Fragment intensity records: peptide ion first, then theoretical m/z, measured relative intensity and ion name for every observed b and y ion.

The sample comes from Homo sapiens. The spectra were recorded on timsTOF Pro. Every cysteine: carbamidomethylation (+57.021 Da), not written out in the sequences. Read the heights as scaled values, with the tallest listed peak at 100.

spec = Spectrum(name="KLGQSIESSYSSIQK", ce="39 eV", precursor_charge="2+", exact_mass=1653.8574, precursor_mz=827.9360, ms2=[(1508.76, 23.4, "b14"), (1413.69, 99.1, "y13"), (1380.70, 54.2, "b13"), (1267.62, 47.7, "b12"), (1228.61, 34.6, "y11"), (1180.58, 71.0, "b11"), (1141.57, 35.5, "y10"), (1093.55, 46.7, "b10"), (1028.49, 51.4, "y9"), (930.49, 37.4, "b9"), (899.45, 58.0, "y8"), (843.46, 36.5, "b8"), (812.41, 41.1, "y7"), (756.43, 53.3, "b7"), (725.38, 51.4, "y6"), (627.38, 58.9, "b6"), (562.32, 53.3, "y5"), (514.30, 54.2, "b5"), (475.29, 44.8, "y4"), (427.27, 58.0, "b4"), (388.26, 41.1, "y3"), (275.17, 100.0, "y2"), (242.19, 76.6, "b2")])

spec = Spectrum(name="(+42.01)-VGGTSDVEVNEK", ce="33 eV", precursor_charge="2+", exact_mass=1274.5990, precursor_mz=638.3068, ms2=[(1134.53, 27.5, "y11"), (1077.51, 5.5, "y10"), (1020.48, 30.2, "y9"), (919.44, 28.0, "y8"), (886.42, 31.3, "b9"), (832.40, 27.5, "y7"), (787.35, 13.7, "b8"), (717.38, 47.2, "y6"), (658.30, 31.9, "b7"), (618.31, 51.7, "y5"), (559.24, 37.4, "b6"), (489.27, 35.7, "y4"), (390.20, 75.3, "y3"), (256.13, 100.0, "b3")])

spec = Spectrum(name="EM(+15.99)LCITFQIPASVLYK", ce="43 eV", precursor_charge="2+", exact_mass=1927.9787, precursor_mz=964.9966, ms2=[(1652.91, 24.6, "y14"), (1266.71, 75.4, "y11"), (1165.66, 31.2, "y10"), (1152.54, 22.9, "b9"), (1039.46, 8.2, "b8"), (1018.59, 23.8, "y9"), (890.53, 71.3, "y8"), (777.45, 100.0, "y7"), (764.33, 96.7, "b6"), (680.40, 45.1, "y6"), (663.28, 53.3, "b5"), (609.36, 43.4, "y5"), (550.20, 68.8, "b4"), (522.33, 68.8, "y4"), (423.26, 49.2, "y3"), (390.17, 36.9, "b3"), (310.18, 91.0, "y2"), (277.09, 38.5, "b2")])

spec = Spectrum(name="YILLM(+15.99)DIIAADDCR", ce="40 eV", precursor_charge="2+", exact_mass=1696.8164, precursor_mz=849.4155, ms2=[(1421.68, 19.4, "y12"), (1308.59, 8.9, "y11"), (1195.51, 9.7, "y10"), (1133.63, 53.2, "b10"), (1048.47, 63.7, "y9"), (991.55, 23.4, "b8"), (933.45, 32.3, "y8"), (878.47, 37.1, "b7"), (820.36, 37.1, "y7"), (765.39, 18.5, "b6"), (707.28, 47.6, "y6"), (650.36, 33.1, "b5"), (636.24, 8.9, "y5"), (565.20, 25.0, "y4"), (503.32, 76.6, "b4"), (450.18, 38.7, "y3"), (390.24, 100.0, "b3"), (335.15, 16.9, "y2"), (277.15, 29.0, "b2")])

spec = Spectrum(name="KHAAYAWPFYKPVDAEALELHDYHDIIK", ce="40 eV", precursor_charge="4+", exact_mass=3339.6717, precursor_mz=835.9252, ms2=[(1395.73, 33.3, "y11"), (1363.69, 21.3, "b11"), (1282.64, 38.0, "y10"), (1257.14, 64.8, "y21++"), (1235.60, 43.5, "b10"), (1208.61, 64.8, "y20++"), (1153.60, 47.2, "y9"), (1151.09, 38.9, "b20++"), (1135.08, 46.3, "y19++"), (1094.55, 20.4, "b19++"), (1072.54, 87.9, "b9"), (1053.55, 50.0, "y18++"), (1040.52, 51.9, "y8"), (989.50, 55.6, "y17++"), (973.48, 100.0, "b17++"), (940.97, 50.0, "y16++"), (937.96, 32.4, "b16++"), (925.47, 37.0, "b8"), (903.46, 10.2, "y7"), (837.92, 73.1, "b14++"), (833.93, 52.8, "y14++"), (828.42, 81.5, "b7"), (798.41, 72.2, "y13++"), (788.43, 33.3, "y6"), (698.37, 48.1, "y11++"), (682.35, 75.0, "b11++"), (642.34, 47.2, "b6"), (641.82, 66.7, "y10++"), (625.37, 26.9, "y5"), (618.30, 45.4, "b10++"), (577.30, 85.2, "y9++"), (571.30, 44.4, "b5"), (536.77, 47.2, "b9++"), (520.76, 68.5, "y8++"), (488.31, 40.7, "y4"), (463.24, 56.5, "b8++"), (414.71, 55.6, "b7++"), (408.24, 38.0, "b4"), (373.28, 50.9, "y3"), (337.20, 50.0, "b3"), (286.15, 62.1, "b5++"), (266.16, 67.6, "b2")])

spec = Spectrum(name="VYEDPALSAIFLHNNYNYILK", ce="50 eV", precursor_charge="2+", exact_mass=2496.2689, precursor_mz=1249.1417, ms2=[(1291.68, 38.6, "y10"), (946.45, 94.7, "b9"), (927.49, 38.6, "y7"), (788.38, 52.6, "b7"), (675.30, 17.5, "b6"), (536.34, 75.4, "y4"), (507.21, 100.0, "b4")])

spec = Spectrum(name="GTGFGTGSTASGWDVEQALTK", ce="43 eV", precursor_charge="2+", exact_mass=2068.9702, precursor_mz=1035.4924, ms2=[(1650.80, 18.9, "y16"), (1549.75, 27.4, "y15"), (1304.65, 40.6, "y12"), (1233.61, 58.5, "y11"), (1167.51, 46.2, "b13"), (1146.58, 33.0, "y10"), (1089.56, 44.3, "y9"), (924.41, 50.0, "b11"), (903.48, 22.6, "y8"), (837.37, 25.5, "b10"), (788.45, 60.4, "y7"), (766.34, 49.0, "b9"), (689.38, 25.5, "y6"), (665.29, 53.8, "b8"), (578.26, 19.8, "b7"), (560.34, 45.3, "y5"), (521.24, 43.4, "b6"), (432.28, 66.0, "y4"), (420.19, 40.6, "b5"), (363.17, 100.0, "b4"), (361.24, 78.3, "y3")])

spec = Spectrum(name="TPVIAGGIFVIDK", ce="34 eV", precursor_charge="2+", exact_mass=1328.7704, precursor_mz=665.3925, ms2=[(1131.68, 65.2, "y11"), (1068.65, 65.2, "b11"), (1032.61, 57.6, "y10"), (955.56, 66.3, "b10"), (919.52, 67.4, "y9"), (856.49, 37.0, "b9"), (848.49, 79.3, "y8"), (791.47, 55.4, "y7"), (709.42, 45.7, "b8"), (621.36, 64.1, "y5"), (539.32, 50.0, "b6"), (482.30, 27.2, "b5"), (474.29, 26.1, "y4"), (411.26, 87.0, "b4"), (375.22, 100.0, "y3"), (298.18, 68.5, "b3"), (262.14, 23.9, "y2"), (199.11, 90.2, "b2")])